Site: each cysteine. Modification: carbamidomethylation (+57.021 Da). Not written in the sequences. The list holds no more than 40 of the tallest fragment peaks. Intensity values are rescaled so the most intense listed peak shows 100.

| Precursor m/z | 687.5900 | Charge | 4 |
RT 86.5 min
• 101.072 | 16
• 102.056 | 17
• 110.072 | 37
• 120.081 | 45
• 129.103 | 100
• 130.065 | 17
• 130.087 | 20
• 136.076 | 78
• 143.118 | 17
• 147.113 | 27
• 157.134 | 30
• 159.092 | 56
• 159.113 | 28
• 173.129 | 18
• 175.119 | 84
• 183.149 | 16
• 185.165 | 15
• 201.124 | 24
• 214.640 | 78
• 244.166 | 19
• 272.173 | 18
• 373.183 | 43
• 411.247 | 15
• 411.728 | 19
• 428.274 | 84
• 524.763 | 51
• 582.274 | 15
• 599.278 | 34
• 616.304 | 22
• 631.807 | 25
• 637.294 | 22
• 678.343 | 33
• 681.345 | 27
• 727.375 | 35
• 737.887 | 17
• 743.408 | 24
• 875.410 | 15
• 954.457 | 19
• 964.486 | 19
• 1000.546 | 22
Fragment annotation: immonium E at 102.056, immonium Y at 136.076, y1 at 175.119, y3^2 at 214.640, b3 at 373.183, y3-NH3 at 411.247, b7-H2O^2 at 411.728, y3 at 428.274, y9^2 at 524.763, y10^2 at 582.274, b5 at 599.278, y11^2 at 631.807, b11^2 at 637.294, y12^2 at 681.345, b6 at 727.375, y13^2 at 737.887, y15^2 at 875.410, y17^2 at 954.457
Sequences that fit:
- TRDPEKLASCDIVVDVGGEYDPRR, confident
Mods: only the fixed ones | Elemental formula: C115H187N35O41S | Error: -1.3 ppm | Intensity explained: 52% | Protein match: MYG1 exonuclease (MYG1, Q9HB07) | Position in protein: 79-102 | Precursor neutral mass: 2746.331 Da

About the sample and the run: This sample is of Homo sapiens origin. Experimental condition: material: peripheral blood mononuclear cells; treatment: inflammatory stimulation; extract: cytoplasmic protein fraction; method: Q Exactive, shotgun LC-MS/MS. Enzymatic digestion was performed using trypsin. Precursors were fragmented using HCD.